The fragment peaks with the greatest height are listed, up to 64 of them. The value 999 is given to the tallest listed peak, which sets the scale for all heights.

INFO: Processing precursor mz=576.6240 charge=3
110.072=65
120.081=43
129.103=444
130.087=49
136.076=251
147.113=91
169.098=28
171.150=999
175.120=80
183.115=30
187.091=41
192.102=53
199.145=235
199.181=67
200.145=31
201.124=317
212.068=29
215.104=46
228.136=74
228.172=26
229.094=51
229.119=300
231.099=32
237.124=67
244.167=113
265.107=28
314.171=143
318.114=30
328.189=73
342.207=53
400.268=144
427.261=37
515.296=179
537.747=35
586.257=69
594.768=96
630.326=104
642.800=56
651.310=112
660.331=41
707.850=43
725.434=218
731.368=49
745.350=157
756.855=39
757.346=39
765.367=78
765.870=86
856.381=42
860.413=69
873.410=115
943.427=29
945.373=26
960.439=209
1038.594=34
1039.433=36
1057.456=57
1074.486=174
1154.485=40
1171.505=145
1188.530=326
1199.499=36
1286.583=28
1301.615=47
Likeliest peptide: VVDLINNSQDDDRPK
Confidence: 99%
Mods: none; Monoisotopic mass: 1726.8486 Da; Mass error: +0.9 ppm; Explained intensity: 77%; Bond coverage: 13 of 14; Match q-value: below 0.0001; Measured neutral mass: 1726.850 Da; Residues whose order the peaks leave open: none
Labelled peaks: y1 (147.113), y2 (244.167), y3 (400.268), y4 (515.296), y5 (630.326), y6 (745.350), y7 (873.410), y8 (960.439), y9 (1074.486), y9 2+ (537.747), y10 (1188.530), y10 2+ (594.768), y11 (1301.615), y11 2+ (651.310), y12 2+ (707.850), y13 2+ (765.367), b2 (199.145), b3 (314.171), b4 (427.261), y1-H2O (129.103), y1-NH3 (130.087), y7-NH3 (856.381), y9-NH3 (1057.456), y10-NH3 (1171.505), y10-NH3 2+ (586.257), y11-NH3 2+ (642.800), y13-NH3 2+ (756.855), a2 (171.150), internal-DL-CO (201.124), internal-VD (215.104), internal-IN (228.136), internal-NN (229.094), internal-DL (229.119), internal-VDL (328.189), y13 2+ M+1 (765.870)

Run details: Peptides were produced with trypsin as the protease. Fragmentation: HCD.